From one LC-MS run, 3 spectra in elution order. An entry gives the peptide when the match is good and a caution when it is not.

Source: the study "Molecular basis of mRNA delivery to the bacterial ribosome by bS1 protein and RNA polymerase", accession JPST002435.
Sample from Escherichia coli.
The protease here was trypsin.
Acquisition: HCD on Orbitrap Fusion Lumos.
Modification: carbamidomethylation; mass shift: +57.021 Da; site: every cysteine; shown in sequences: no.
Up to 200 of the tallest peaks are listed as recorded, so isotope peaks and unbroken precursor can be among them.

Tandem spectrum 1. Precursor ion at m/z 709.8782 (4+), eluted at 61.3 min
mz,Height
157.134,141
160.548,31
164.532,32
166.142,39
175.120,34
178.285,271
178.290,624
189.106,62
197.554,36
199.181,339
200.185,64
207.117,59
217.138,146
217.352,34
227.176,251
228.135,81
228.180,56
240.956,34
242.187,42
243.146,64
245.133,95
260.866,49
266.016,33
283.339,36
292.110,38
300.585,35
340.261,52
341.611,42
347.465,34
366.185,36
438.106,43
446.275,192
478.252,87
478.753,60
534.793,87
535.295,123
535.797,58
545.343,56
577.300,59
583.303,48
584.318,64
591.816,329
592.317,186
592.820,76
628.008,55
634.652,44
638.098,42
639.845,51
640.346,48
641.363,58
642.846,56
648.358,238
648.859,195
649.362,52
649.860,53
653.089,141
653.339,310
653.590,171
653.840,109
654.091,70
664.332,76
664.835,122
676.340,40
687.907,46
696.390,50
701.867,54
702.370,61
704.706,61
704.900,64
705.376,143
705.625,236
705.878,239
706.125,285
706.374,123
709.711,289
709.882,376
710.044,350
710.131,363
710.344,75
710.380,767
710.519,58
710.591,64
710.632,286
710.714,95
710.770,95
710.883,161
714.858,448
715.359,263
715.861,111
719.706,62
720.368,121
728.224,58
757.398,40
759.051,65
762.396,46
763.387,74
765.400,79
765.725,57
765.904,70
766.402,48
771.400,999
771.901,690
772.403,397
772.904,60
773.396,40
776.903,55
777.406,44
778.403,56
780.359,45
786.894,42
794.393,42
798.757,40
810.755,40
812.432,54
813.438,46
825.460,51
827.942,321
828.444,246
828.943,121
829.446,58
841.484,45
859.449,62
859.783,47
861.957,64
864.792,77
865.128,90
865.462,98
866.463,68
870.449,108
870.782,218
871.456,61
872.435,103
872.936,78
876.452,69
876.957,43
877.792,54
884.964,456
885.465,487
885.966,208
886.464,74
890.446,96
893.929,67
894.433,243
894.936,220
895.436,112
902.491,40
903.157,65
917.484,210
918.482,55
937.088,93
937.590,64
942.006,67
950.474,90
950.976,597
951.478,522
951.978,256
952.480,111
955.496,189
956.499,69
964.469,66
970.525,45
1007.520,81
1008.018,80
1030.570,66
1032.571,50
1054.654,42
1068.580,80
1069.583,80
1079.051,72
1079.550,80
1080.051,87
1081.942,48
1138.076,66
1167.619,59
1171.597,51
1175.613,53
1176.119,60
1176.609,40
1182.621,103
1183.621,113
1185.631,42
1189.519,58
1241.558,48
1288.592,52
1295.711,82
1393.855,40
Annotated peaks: y1 (175.120); y4 (446.275); y5 (545.343); y10 (917.484); y11 (1030.570); y12 (1167.619); y13 2+ (664.332); y14 2+ (714.858); y15 2+ (771.400); y16 2+ (827.942); y17 2+ (884.964); y18 3+ (628.008); y22 2+ (1175.613); y24 3+ (864.792); y25 3+ (902.491); b2 (245.133); b7 (812.432); b8 (955.496); b8 2+ (478.252); b9 (1068.580); b9 2+ (534.793); b10 (1182.621); b10 2+ (591.816); b11 (1295.711); b11 2+ (648.358); b12 2+ (704.900); y15-H2O 2+ (762.396); y17-NH3 2+ (876.452); b10-NH3 2+ (583.303); b11-NH3 2+ (639.845); b12-NH3 2+ (696.390); b21-NH3 2+ (1138.076); a2 (217.138); prec-H2O 4+ (705.376); prec-NH3 4+ (705.625); prec 4+ (709.882); internal-II-CO (199.181); internal-II (227.176); internal-LN (228.135); internal-NK (243.146); internal-II-CO isotope (200.185); internal-II isotope (228.180); b8 2+ isotope (478.753); b10 2+ isotope (592.317); b10 2+ 2nd isotope (592.820); b11-NH3 2+ isotope (640.346); b11 2+ isotope (648.859); b11 2+ 2nd isotope (649.362); b11 2+ 3rd isotope (649.860); y13 2+ isotope (664.835); prec-NH3 4+ isotope (705.878); prec-NH3 4+ 2nd isotope (706.125); prec-NH3 4+ 3rd isotope (706.374); prec 4+ isotope (710.131); prec 4+ 2nd isotope (710.380); prec 4+ 3rd isotope (710.632); y14 2+ isotope (715.359); y14 2+ 2nd isotope (715.861); y15 2+ isotope (771.901); y15 2+ 2nd isotope (772.403); y15 2+ 3rd isotope (772.904); b7 isotope (813.438); y16 2+ isotope (828.444); y16 2+ 2nd isotope (828.943); y16 2+ 3rd isotope (829.446); y24 3+ isotope (865.128); y24 3+ 2nd isotope (865.462); y17-NH3 2+ isotope (876.957); y17 2+ isotope (885.465); y17 2+ 2nd isotope (885.966); y17 2+ 3rd isotope (886.464); y10 isotope (918.482); b8 isotope (956.499); b9 isotope (1069.583); y22 2+ isotope (1176.119); b10 isotope (1183.621)
ID: MLNKPVEE(+14.02)LNIITCHLGNGGSVSAIR
Certainty: moderate
Not ruled out: MLNKPVE(+14.02)ELNIITCHLGNGGSVSAIR, very weak
The peaks do not settle the modification site.
Precursor neutral mass: 2835.484 Da

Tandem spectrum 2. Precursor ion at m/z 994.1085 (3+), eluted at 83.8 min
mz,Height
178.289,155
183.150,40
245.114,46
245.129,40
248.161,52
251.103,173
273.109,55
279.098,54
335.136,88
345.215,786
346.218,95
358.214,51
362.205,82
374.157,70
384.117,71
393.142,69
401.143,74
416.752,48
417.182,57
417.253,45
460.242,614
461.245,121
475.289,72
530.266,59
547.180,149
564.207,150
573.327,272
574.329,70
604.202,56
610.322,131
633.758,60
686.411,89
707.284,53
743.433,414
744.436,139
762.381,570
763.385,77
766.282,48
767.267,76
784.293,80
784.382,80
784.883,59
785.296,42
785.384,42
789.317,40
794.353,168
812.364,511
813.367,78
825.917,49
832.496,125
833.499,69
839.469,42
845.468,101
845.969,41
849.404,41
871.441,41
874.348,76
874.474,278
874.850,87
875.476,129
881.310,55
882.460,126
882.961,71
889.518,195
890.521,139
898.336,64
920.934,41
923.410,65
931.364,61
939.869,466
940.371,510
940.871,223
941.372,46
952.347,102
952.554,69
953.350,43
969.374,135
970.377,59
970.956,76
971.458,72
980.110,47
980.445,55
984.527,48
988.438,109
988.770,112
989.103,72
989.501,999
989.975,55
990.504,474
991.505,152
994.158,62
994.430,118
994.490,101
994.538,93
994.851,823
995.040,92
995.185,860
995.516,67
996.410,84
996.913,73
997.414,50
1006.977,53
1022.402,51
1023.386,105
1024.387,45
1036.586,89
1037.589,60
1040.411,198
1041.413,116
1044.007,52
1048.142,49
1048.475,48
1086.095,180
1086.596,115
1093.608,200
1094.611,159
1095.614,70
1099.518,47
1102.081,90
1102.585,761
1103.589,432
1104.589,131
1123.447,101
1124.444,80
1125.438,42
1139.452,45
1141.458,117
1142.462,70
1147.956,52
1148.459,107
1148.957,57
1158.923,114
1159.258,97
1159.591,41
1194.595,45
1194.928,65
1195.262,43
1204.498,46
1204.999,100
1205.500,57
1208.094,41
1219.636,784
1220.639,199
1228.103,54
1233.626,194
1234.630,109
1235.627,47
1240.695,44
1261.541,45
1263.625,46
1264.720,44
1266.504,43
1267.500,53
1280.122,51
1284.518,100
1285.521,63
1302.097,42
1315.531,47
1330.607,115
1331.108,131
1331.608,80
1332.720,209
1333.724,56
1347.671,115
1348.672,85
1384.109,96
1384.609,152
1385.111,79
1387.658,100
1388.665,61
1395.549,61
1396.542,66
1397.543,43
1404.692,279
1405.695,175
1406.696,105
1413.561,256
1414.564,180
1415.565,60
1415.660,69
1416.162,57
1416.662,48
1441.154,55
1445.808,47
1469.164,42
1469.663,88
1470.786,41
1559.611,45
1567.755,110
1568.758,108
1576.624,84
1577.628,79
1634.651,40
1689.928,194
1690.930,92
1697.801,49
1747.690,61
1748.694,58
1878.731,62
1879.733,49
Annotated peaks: y2 (248.161); y3 (345.215); y4 (460.242); y5 (573.327); y6 (686.411); y7 (743.433); y8 (874.474); y9 (989.501); y10 (1102.585); y11 (1233.626); y12 (1347.671); y13 (1404.692); y14 (1567.755); y14 2+ (784.382); y17 2+ (970.956); b5 (401.143); b6 (564.207); b8 (784.293); b9 (898.336); b10 (969.374); b11 (1040.411); b12 (1141.458); b13 (1284.518); b14 (1413.561); b15 (1576.624); b17 (1747.690); b18 (1878.731); y13-NH3 (1387.658); b5-NH3 (384.117); b6-NH3 (547.180); b7-NH3 (604.202); b8-H2O (766.282); b8-NH3 (767.267); b9-NH3 (881.310); b10-NH3 (952.347); b11-H2O (1022.402); b11-NH3 (1023.386); b12-H2O (1123.447); b13-H2O (1266.504); b13-NH3 (1267.500); b14-H2O (1395.549); b14-NH3 (1396.542); b15-NH3 (1559.611); prec-NH3 3+ (988.438); internal-TE(+14.02) (245.114); internal-E(+14.02)E (273.109); internal-GNY (335.136); internal-TE(+14.02)E (374.157); internal-IDMG (417.182); y3 isotope (346.218); y4 isotope (461.245); y5 isotope (574.329); y7 isotope (744.436); y14 2+ isotope (784.883); b8 isotope (785.296); y14 2+ 2nd isotope (785.384); y8 isotope (875.476); b10-NH3 isotope (953.350); b10 isotope (970.377); y17 2+ isotope (971.458); prec-NH3 3+ isotope (988.770); prec-NH3 3+ 2nd isotope (989.103); y9 isotope (990.504); y9 2nd isotope (991.505); b11-NH3 isotope (1024.387); b11 isotope (1041.413); y10 isotope (1103.589); y10 2nd isotope (1104.589); b12-H2O isotope (1124.444); b12 isotope (1142.462); y11 isotope (1234.630); y11 2nd isotope (1235.627); b13 isotope (1285.521); y12 isotope (1348.672); y13-NH3 isotope (1388.665); b14-NH3 isotope (1397.543); y13 isotope (1405.695); y13 2nd isotope (1406.696); b14 isotope (1414.564); b14 2nd isotope (1415.565); y14 isotope (1568.758); b15 isotope (1577.628); b17 isotope (1748.694); b18 isotope (1879.733)
ID: GGDGNYGYNAATE(+14.02)EYGNMIDMGILDPTK
Certainty: moderate
Not ruled out: GGDGNYGYNAATEE(+14.02)YGNMIDMGILDPTK, very weak
The peaks do not settle the modification site.
Precursor neutral mass: 2979.304 Da

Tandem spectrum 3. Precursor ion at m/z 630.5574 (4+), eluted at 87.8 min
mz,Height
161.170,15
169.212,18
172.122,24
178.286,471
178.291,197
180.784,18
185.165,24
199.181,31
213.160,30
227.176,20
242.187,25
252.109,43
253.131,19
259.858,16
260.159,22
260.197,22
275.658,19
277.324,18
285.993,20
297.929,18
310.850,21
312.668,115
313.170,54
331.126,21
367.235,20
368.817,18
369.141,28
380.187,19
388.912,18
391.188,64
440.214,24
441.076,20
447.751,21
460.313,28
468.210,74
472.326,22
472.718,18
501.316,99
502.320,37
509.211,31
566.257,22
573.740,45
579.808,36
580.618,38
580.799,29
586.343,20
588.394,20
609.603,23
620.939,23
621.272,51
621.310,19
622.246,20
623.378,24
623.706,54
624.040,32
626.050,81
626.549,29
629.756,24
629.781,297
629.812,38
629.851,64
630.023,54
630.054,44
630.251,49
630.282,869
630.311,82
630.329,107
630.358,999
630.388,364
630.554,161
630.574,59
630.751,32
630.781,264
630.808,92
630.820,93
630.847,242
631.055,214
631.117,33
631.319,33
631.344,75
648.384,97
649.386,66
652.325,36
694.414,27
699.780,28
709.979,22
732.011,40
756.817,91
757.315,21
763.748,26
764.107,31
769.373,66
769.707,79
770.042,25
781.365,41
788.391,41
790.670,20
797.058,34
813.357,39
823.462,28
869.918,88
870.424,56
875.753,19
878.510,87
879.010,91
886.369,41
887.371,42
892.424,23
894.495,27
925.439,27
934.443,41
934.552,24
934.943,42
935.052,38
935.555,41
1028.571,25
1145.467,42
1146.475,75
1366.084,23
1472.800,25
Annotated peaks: y2 (260.197); y4 (460.313); y5 (623.378); y6 (694.414); y7 (823.462); y8 (894.495); y8 2+ (447.751); y14 2+ (788.391); y15 2+ (869.918); y16 2+ (934.443); b6 (652.325); b7 (781.365); b7 2+ (391.188); b8 2+ (472.718); b13 2+ (756.817); b14 2+ (813.357); y2-H2O (242.187); y16-H2O 2+ (925.439); prec-H2O 4+ (626.050); prec 4+ (630.554); b13 2+ isotope (757.315); y15 2+ isotope (870.424); y16 2+ isotope (934.943)
ID: MVHNGIEYGDMQLIAEAYSLLK, carrying an aluminium ion in place of three protons (+23.958 Da) at an undetermined site
Certainty: weak
Precursor neutral mass: 2518.200 Da